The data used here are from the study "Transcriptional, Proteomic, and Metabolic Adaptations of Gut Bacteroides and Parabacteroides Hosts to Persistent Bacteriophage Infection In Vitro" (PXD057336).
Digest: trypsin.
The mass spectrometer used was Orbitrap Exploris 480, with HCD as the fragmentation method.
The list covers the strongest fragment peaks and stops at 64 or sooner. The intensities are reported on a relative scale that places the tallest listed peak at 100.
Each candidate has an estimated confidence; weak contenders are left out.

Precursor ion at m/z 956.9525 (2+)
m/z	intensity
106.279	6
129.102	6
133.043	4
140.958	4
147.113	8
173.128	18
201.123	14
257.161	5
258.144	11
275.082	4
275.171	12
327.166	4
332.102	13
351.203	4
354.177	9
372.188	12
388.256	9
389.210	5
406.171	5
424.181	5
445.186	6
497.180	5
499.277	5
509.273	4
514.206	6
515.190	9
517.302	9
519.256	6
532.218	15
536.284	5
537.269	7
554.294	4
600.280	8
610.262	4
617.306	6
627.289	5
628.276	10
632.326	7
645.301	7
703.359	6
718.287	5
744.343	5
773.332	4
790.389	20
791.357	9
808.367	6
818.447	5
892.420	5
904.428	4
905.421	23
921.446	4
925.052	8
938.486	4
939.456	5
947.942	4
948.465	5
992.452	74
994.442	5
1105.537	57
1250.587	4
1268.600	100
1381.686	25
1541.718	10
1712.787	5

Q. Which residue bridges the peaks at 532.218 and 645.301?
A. Delta = 113.083; match: leucine or isoleucine (L/I) (residue mass 113.084).

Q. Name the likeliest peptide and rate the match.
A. SLGNC(cam)IYLSDSADEIQK (prob. 0.99)

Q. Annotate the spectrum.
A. 147.113 = y1, 275.171 = y2, 388.256 = y3, 517.302 = y4, 632.326 = y5, 703.359 = y6, 790.389 = y7, 905.421 = y8, 992.452 = y9, 1105.537 = y10, 1268.600 = y11, 1381.686 = y12, 1541.718 = y13, 1712.787 = y15, 201.123 = b2, 258.144 = b3, 372.188 = b4, 532.218 = b5, 645.301 = b6, 808.367 = b7, 921.446 = b8, 129.102 = y1-H2O, 257.161 = y2-H2O, 1250.587 = y11-H2O, 354.177 = b4-H2O, 514.206 = b5-H2O, 515.190 = b5-NH3, 627.289 = b6-H2O, 628.276 = b6-NH3, 904.428 = b8-NH3, 173.128 = a2, 617.306 = a6, 947.942 = parent-H2O++, 275.082 = internal NC(cam), 332.102 = internal GNC(cam), 445.186 = internal LGNC(cam), 133.043 = Imm-C(cam)

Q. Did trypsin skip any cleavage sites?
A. There are none.

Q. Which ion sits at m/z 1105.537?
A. m/z 1105.537: y10, the last 10 residues (LSDSADEIQK), charge 1+.